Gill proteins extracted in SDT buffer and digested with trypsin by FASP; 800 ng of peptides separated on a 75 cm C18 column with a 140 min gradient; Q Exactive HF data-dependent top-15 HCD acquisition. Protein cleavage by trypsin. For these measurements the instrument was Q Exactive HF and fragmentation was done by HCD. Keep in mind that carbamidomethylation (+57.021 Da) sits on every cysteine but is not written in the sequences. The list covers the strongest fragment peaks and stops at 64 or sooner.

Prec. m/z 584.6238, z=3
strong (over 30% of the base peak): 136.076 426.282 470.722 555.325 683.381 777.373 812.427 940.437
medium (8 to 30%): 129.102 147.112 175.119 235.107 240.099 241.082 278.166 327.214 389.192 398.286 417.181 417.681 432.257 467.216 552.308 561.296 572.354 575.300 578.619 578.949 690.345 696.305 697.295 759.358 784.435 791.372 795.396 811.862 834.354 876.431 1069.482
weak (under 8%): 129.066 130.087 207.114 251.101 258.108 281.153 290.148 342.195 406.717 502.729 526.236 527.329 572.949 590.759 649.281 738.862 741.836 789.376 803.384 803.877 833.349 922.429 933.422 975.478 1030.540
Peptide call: RAVVEQEYSEEREK - 99%
Mass error: +0.6 ppm
Matched intensity: 78%
Cleavages seen: 11 of 13
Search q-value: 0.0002
Protein match: Small ribosomal subunit protein bS1 (rpsA, A0A9E4T5Q6)
Protein positions: 56-69
Precursor neutral mass: 1750.850 Da
Order not shown by the fragments: R1-V3
Peak assignments: y6 at 777.373 | b7 at 812.427 | Imm-Y at 136.076 | b5 at 555.325 | y7 at 940.437 | b6 at 683.381 | b4 at 426.282 | y7(2+) at 470.722 | parent-NH3(3+) at 578.949 | y8 at 1069.482 | y5 at 690.345 | parent-H2O(3+) at 578.619 | y4 at 561.296 | y6(2+) at 389.192 | y1-H2O at 129.102 | a7 at 784.435 | b7-NH3 at 795.396 | b3 at 327.214 | y3 at 432.257 | a4 at 398.286 | b5(2+) at 278.166 | parent(2+) at 876.431 | int(EQ-H2O) at 240.099 | y6-H2O at 759.358 | y1 at 147.112 | b6(2+) at 342.195 | int(EQ) at 258.108 | int(YS) at 251.101 | b12(2+) at 738.862 | b13(2+) at 803.384 | y8-H2O(2+) at 526.236 | y9-NH3(2+) at 590.759 | y1-NH3 at 130.087 | b7(2+) at 406.717 | a5 at 527.329 | y13-H2O(2+) at 789.376 | y7-H2O at 922.429 | y4(2+) at 281.153